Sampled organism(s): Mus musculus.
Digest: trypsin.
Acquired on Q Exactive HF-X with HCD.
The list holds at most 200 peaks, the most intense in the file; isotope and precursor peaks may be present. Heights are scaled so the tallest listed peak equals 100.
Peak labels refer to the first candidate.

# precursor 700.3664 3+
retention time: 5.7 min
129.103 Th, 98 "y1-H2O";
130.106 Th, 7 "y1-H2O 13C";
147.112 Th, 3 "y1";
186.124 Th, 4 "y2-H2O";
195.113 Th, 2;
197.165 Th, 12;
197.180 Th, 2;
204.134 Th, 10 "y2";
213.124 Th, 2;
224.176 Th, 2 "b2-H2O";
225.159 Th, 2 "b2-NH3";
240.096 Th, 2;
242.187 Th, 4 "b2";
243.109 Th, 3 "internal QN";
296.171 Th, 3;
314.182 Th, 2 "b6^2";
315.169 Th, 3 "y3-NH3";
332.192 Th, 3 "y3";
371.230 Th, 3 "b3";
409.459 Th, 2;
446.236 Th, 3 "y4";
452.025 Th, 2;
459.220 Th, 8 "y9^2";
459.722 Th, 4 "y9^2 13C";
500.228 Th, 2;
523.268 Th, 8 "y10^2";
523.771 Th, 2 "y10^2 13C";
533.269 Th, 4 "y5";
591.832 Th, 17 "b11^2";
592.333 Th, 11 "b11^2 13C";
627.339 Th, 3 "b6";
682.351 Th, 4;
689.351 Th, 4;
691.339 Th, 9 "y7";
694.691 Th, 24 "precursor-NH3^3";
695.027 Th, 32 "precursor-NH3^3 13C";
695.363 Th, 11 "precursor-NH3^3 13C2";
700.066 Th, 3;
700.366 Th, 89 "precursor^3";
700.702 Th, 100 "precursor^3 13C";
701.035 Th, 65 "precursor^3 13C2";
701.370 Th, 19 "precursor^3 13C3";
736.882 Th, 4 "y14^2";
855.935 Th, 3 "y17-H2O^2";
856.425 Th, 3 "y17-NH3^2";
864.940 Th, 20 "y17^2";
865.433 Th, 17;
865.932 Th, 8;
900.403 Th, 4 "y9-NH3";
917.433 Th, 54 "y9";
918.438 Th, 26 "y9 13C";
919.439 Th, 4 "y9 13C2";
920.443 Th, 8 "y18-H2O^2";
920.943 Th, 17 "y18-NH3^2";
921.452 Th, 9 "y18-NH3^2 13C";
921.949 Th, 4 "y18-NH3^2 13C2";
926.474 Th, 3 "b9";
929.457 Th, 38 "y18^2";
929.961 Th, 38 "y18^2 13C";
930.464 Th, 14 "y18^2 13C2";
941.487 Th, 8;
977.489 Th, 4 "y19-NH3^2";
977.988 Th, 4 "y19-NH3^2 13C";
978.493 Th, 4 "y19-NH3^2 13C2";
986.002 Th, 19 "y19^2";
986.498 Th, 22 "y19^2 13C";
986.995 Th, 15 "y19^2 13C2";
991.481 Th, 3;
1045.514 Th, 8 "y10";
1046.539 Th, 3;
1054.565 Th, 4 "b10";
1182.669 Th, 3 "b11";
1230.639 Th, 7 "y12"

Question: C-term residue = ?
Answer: Lysine, i.e. K.

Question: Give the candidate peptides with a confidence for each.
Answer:
1. KIEGAQNQGKKPEGTSNQGK [0.99]

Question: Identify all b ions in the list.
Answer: b2, b3, b6, b9, b10 and b11.

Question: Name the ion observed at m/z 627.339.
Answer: The peak at m/z 627.339 belongs to b6, i.e. the first 6 residues (KIEGAQ), charge 1+.

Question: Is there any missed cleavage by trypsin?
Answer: It contains 2, located after K1 and K10.